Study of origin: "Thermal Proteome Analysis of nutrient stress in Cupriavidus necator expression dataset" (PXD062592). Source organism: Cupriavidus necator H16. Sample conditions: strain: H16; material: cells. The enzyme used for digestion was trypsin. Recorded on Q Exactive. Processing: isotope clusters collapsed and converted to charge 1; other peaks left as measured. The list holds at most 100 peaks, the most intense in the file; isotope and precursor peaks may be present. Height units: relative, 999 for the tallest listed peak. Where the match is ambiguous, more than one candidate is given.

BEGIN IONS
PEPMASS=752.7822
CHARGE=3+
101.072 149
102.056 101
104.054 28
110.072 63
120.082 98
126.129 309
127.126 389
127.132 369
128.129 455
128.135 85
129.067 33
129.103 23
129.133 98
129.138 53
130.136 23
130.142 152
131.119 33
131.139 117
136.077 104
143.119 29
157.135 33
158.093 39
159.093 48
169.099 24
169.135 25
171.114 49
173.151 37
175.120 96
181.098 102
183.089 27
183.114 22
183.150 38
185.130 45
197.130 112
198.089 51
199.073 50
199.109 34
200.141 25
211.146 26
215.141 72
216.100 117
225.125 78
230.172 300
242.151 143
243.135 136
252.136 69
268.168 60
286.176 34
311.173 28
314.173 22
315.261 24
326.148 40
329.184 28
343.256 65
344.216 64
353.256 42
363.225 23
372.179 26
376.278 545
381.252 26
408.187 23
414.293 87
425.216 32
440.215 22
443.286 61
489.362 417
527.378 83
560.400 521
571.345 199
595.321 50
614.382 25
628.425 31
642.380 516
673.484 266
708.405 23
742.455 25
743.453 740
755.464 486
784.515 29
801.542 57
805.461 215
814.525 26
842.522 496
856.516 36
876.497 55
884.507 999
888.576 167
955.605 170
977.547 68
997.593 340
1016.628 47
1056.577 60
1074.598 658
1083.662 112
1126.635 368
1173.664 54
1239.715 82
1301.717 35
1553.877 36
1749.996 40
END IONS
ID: (tmt)-LALTDVIQVPTAPIGIYSR
Certainty: highly likely, 90%
Error: +6.9 ppm
Explained intensity: 44%
Bonds covered: 16 of 18
Protein: Lipoprotein (H16_B2232, Q0JZ10)
Protein positions: 103-121
Protein's organism: Cupriavidus necator
Interpreted peaks: 175.120 y1 +R; 425.216 y3 +YS; 595.321 y5 +GI; 708.405 y6 +I; 805.461 y7 +P; 876.497 y8 +A; 977.547 y9 +T; 1074.598 y10 +P; 1173.664 y11 +V; 1301.717 y12 +Q; 343.256 b1 +(tmt)-L; 414.293 b2 +A; 527.378 b3 +L; 628.425 b4 +T; 743.453 b5 +D; 842.522 b6 +V; 955.605 b7 +I; 1083.662 b8 +Q; 158.093 y1-NH3; 408.187 y3-NH3; 315.261 a1; 814.525 a6; 268.168 PIG internal; 286.176 ALT internal; 381.252 PIGI internal; 101.072 immonium Q; 136.077 immonium Y; 230.172 intact tag; 126.129 tag reporter; 127.126 tag reporter; 127.132 tag reporter; 128.129 tag reporter; 128.135 tag reporter; 129.133 tag reporter; 129.138 tag reporter; 130.136 tag reporter; 130.142 tag reporter; 131.139 tag reporter
Probably co-isolated: (tmt)-NVQALEIELQSQLALK(tmt)/3 at m/z 752.45, with 376.278 y1; 443.286 b2; 489.362 y2; 560.400 y3; 571.345 b3; 642.380 b4; 673.484 y4; 755.464 b5; 801.542 y5; 884.507 b6; 888.576 y6; 997.593 b7; 1016.628 y7; 1126.635 b8; 1239.715 b9